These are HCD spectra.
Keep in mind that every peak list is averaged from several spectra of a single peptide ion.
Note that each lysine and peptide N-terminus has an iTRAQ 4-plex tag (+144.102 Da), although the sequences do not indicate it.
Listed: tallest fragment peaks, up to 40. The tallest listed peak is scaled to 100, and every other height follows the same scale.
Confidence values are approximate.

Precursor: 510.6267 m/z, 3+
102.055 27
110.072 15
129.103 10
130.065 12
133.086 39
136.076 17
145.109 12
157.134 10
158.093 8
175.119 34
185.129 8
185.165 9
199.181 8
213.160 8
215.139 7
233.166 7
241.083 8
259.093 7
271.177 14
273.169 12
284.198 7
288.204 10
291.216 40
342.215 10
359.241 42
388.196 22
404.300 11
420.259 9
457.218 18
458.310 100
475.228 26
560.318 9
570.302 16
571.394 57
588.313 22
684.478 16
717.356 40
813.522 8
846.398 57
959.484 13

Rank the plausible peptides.
QDSLEELIVAIR 99%

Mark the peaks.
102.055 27 imm. E
110.072 15 ?
129.103 10 ?
130.065 12 ?
133.086 39 ?
136.076 17 ?
145.109 12 whole tag
157.134 10 AI-CO internal
158.093 8 y1-NH3
175.119 34 y1
185.129 8 AI internal
185.165 9 IV-CO internal
199.181 8 ?
213.160 8 IV internal
215.139 7 ?
233.166 7 ?
241.083 8 EE-H2O internal
259.093 7 EE internal
271.177 14 y2-NH3
273.169 12 b1
284.198 7 IVA internal
288.204 10 y2
291.216 40 ?
342.215 10 y3-NH3
359.241 42 y3
388.196 22 b2
404.300 11 ?
420.259 9 ?
457.218 18 b3-H2O
458.310 100 y4
475.228 26 b3
560.318 9 a4
570.302 16 b4-H2O
571.394 57 y5
588.313 22 b4
684.478 16 y6
717.356 40 b5
813.522 8 y7
846.398 57 b6
959.484 13 b7

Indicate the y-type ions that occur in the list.
y1, y2, y3, y4, y5, y6 and y7.

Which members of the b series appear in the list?
b1, b2, b3, b4, b5, b6 and b7.

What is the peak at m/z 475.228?
m/z: 475.228 | Ion: b3 | Description: the first 3 residues (QDS), charge 1+